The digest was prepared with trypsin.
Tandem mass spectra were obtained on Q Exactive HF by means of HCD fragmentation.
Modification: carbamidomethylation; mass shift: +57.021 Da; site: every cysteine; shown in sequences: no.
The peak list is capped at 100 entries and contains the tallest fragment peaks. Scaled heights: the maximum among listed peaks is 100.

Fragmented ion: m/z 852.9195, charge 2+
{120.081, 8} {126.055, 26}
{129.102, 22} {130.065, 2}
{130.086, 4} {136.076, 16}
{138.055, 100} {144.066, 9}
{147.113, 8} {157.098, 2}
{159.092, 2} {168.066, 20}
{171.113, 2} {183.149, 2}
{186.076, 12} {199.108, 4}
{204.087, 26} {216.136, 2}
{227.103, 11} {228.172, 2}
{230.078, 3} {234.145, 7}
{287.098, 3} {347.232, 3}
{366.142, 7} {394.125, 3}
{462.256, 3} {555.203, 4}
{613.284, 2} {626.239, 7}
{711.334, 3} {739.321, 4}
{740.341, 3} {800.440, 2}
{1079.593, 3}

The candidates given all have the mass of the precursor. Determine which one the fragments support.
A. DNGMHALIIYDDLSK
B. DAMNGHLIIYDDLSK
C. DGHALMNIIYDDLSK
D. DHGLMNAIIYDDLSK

Answer: A

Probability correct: 99%
Marked peaks:
y1-H2O	129.10
y1-NH3	130.09
imm(Y)	136.08
y1	147.11
y2-H2O	216.14
b2	230.08
y2	234.15
b3	287.10
y3	347.23
internal-YDD	394.13
y4	462.26
b5	555.20
b11-H2O++	613.28
b6	626.24
b7	739.32
y6	740.34
y9	1079.59